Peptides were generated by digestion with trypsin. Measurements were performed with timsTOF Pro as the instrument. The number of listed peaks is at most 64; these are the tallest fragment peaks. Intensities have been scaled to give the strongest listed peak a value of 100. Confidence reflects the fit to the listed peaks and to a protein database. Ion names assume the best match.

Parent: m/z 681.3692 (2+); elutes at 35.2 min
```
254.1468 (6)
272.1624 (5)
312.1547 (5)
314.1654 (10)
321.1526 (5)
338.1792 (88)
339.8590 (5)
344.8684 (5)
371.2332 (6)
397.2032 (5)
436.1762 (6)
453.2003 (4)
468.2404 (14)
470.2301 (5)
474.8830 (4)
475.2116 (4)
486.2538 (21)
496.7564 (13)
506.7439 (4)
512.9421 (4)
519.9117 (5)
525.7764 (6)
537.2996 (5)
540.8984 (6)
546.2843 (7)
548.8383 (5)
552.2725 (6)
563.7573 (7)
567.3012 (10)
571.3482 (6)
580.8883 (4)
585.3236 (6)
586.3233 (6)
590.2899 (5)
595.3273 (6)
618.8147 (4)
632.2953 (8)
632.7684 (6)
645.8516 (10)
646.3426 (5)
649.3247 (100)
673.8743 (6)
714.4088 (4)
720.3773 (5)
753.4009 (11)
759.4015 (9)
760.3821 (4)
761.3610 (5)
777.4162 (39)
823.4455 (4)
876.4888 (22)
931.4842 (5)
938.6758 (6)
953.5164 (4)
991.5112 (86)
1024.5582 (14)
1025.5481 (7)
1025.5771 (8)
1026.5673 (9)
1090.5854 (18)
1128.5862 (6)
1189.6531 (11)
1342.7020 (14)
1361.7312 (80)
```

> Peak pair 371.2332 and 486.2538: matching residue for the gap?
Taking the difference yields 115.0206, in agreement with aspartate (D), residue mass 115.0269.

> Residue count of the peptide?
It has 12 residues.

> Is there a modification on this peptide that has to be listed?
No.

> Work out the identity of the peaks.
338.1792 [y2 +YR]; 453.2003 [y3 +D]; 552.2725 [y4 +V]; 649.3247 [y5 +P]; 777.4162 [y6 +K]; 876.4888 [y7 +V]; 991.5112 [y8 +D]; 1090.5854 [y9 +V]; 1189.6531 [y10 +V]; 595.3273 [y10(2+)]; 645.8516 [y11(2+) +T]; 272.1624 [b3 +ATV]; 371.2332 [b4 +V]; 486.2538 [b5 +D]; 585.3236 [b6 +V]; 1024.5582 [b10]; 321.1526 [y2-NH3]; 436.1762 [y3-NH3]; 632.2953 [y5-NH3]; 759.4015 [y6-H2O]; 760.3821 [y6-NH3]; 586.3233 [y10-H2O(2+)]; 254.1468 [b3-H2O]; 468.2404 [b5-H2O]; 567.3012 [b6-H2O]; 1361.7312 [parent]; 312.1547 [internal-PVD]; 475.2116 [internal-PVDY]

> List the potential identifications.
ATVVDVKPVDYR
Confidence: 99%

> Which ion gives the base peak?
m/z 649.3247 = y5; the last 5 residues (PVDYR), charge 1+.

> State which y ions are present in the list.
y2, y3, y4, y5, y6, y7, y8, y9, y10 and y11.

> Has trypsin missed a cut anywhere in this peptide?
Missed sites: 0.